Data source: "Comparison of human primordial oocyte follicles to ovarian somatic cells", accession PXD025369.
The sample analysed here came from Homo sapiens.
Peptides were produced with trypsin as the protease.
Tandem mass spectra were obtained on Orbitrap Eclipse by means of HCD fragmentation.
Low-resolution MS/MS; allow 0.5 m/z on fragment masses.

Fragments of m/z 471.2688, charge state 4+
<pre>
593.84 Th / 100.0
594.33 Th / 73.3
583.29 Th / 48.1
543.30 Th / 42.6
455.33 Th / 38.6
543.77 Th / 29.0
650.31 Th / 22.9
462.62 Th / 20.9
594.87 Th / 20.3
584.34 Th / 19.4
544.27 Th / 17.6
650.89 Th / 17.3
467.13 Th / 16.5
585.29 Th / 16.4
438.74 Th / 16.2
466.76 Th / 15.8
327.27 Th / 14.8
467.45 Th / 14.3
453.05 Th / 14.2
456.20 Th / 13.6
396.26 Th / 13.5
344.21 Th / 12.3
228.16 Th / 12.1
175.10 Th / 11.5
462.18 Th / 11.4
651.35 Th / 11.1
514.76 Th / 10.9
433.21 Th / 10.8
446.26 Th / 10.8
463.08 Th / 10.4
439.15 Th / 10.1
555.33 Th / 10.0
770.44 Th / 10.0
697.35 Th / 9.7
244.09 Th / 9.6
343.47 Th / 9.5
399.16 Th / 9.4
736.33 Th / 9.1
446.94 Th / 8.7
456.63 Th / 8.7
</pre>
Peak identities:
  175.10 y1
  228.16 b4^2
  327.27 b3
  433.21 y3-H2O
  446.26 y8^2
  455.33 b4
  456.20 b4 isotope
  514.76 y9^2
  543.30 y10^2
  583.29 b5
  584.34 b5 isotope
  593.84 y11^2
  650.31 y12^2
Suggested sequence: RGLQQITGHGGLRGYLR
Estimated confidence: high
Modified residues: none
Elemental formula: C81H136N30O22
Cleavages seen: 8 of 16
Protein match: NADH dehydrogenase [ubiquinone] 1 alpha subcomplex subunit 12 (NDUFA12, Q9UI09)
Measured neutral mass: 1881.046 Da
Residues whose order the peaks leave open: R1-L3, G10-L16